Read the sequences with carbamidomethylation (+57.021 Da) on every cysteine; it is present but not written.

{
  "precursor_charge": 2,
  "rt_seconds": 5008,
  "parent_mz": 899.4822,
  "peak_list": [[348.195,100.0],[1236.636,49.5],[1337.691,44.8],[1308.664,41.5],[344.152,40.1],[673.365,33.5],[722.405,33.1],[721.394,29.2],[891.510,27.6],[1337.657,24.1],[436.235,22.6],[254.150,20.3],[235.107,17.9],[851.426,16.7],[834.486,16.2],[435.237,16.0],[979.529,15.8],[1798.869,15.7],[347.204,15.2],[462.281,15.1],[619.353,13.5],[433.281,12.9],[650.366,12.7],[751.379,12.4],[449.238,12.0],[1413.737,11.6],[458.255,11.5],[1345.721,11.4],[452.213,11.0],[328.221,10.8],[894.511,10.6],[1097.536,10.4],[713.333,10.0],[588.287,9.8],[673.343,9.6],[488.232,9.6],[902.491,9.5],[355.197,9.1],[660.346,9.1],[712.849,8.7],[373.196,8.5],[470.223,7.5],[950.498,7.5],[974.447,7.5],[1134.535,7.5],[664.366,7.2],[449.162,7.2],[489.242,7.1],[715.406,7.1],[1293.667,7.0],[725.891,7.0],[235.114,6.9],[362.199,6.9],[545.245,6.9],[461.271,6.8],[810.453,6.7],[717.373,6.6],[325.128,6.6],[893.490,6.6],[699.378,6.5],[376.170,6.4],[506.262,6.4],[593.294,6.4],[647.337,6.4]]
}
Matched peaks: 235.11 is b2+ | 347.20 is y3+ | 348.20 is b3+ | 433.28 is a4+ | 461.27 is b4+ | 619.35 is b6+ | 660.35 is y14-H2O++ | 664.37 is y6+ | 717.37 is y15-NH3++ | 721.39 is y7+ | 725.89 is y15++ | 834.49 is y8+ | 891.51 is y9+ | 1236.64 is y13+ | 1337.69 is y14+
Putative IDs:
1) YALITGSNSGLGFGIATR (confidence 99%)
Modifications: none
Elemental formula: C80H128N22O25
Monoisotopic mass: 1796.9421 Da
Error: +4.3 ppm
Intensity explained: 37%
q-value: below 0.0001
Protein: 3-keto-steroid reductase erg27 (erg27, O74732)
Position in protein: 6-23
Species: Schizosaccharomyces pombe
Residues the ladder does not order: Y1-A2, S7-S9, F13-I15, A16-R18
Another precursor seems to contribute: GTLTDPIM(ox)VTSLDPYR [z=2] - 435.24 is y3+ | 851.43 is y7+ | 950.50 is y8+ | 1097.54 is y9+

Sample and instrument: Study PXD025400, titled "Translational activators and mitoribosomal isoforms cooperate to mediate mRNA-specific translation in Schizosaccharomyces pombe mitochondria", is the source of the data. The biological material was derived from Schizosaccharomyces pombe 927. Conditions of this sample: material: mitochondria; extract: anti-cMyc immunoprecipitate. Proteolysis was carried out with trypsin. Spectra were acquired on timsTOF Pro.